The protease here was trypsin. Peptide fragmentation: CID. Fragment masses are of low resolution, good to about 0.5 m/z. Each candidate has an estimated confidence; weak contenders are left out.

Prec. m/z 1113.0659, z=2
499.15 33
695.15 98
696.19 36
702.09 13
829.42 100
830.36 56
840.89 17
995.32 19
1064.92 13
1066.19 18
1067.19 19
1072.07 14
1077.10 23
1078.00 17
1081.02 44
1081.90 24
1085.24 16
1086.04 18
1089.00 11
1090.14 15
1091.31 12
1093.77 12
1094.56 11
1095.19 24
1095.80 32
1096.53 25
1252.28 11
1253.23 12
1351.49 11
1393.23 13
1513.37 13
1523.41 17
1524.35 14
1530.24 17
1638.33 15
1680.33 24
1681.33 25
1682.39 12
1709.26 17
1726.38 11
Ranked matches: {"APTM[Oxidation]VAN[Deamidated]GDVSVANSVPVPVAGR": "45%", "other": "55%"}
Interpreted peaks:
mz,ion
499.15,y5
695.15,y7
995.32,y10
1066.19,y11
1252.28,y13
1351.49,y14
1523.41,y16
702.09,b7
1530.24,b16
1726.38,b18
1513.37,b16-NH3
696.19,y7 M+1
1524.35,y16 M+1